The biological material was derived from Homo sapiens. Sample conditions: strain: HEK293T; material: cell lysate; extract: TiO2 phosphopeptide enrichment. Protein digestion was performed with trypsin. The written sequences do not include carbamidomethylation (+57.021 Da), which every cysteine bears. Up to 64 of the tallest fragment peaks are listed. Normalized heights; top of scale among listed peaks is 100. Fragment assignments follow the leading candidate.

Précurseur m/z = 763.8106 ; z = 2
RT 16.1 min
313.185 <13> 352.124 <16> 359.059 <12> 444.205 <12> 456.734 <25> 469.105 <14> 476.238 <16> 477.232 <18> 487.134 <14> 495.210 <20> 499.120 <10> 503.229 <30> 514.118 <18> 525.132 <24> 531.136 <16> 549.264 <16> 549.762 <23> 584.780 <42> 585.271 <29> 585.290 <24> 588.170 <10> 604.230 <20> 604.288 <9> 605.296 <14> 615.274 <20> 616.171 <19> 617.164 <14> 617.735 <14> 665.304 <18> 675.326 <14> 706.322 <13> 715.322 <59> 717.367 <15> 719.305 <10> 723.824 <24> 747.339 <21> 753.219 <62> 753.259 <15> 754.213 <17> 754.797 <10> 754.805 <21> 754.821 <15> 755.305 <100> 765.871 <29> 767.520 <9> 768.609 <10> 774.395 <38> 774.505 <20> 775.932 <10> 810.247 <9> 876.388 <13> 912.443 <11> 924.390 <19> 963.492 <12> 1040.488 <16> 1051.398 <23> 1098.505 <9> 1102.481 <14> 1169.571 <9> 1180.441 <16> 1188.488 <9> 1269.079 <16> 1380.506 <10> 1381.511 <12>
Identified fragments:
  476.238 y4
  604.288 y5
  717.367 y6
  774.395 y7
  1040.488 y9
  549.264 y10^2
  584.780 y11^2
  359.059 b2
  616.171 b5
  753.219 b6
  810.247 b7
  1051.398 b9
  1180.441 b10
  1380.506 b12
  469.105 b4-H2O
  617.735 b11-NH3^2
  588.170 a5
  754.805 p-H2O^2
  755.305 p-NH3^2
  1381.511 b12 13C
What it could be:
1. Y[+79.9663]DAGEHGLQEAEK | 0.99
Modified residues: phosphorylation on Y1; Theoretical neutral mass: 1525.6086 Da; Precursor mass error: -1.3 ppm; Matched intensity: 38%; Backbone bonds with an ion: 10 of 12; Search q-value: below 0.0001; Protein's organism: Homo sapiens